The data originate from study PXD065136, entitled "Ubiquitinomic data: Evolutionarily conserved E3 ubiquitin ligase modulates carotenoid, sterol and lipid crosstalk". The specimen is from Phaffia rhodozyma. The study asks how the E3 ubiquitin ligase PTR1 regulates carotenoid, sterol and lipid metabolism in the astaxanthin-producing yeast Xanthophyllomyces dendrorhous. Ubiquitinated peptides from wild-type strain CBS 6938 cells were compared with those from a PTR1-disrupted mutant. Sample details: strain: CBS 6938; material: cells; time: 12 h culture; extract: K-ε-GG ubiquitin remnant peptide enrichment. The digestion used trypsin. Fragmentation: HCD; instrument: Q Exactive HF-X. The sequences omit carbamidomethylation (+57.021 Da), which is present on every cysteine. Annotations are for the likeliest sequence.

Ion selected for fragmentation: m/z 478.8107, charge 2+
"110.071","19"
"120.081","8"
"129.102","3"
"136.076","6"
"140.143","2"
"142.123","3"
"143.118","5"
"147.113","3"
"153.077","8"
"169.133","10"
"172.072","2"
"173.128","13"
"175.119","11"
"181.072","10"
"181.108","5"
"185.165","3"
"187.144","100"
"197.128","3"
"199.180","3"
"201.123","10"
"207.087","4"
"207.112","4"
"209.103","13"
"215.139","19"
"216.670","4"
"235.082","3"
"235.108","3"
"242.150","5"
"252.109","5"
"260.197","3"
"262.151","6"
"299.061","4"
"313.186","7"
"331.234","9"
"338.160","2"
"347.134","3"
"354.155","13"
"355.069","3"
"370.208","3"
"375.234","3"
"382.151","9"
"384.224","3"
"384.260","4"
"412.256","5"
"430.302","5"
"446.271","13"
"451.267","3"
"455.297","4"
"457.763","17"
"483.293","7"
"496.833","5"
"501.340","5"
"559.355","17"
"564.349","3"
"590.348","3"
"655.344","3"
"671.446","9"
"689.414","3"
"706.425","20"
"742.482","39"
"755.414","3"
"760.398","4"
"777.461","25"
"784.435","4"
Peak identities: 129.102: y_1-H2O | 147.113: y_1 | 187.144: a_2 | 197.128: b_2-H2O | 215.139: b_2 | 242.150: int. IAG | 260.197: y_2 | 313.186: int. AGIA | 331.234: y_3 | 430.302: y_4 | 501.340: y_5 | 671.446: y_7 | 742.482: y_8
Peptide call: TIAGIAVALK (99%)
Modified residues: none | Molecular formula: C44H81N11O12 | Theoretical neutral mass: 955.6066 Da | Error: +0.2 ppm | Backbone bonds with an ion: 7 of 9 | Source protein: Serine hydroxymethyltransferase (A0A0F7SJC7) | Residues: 322-331 | Precursor neutral mass: 955.607 Da | Residues whose order the peaks leave open: T1-I2, G4-I5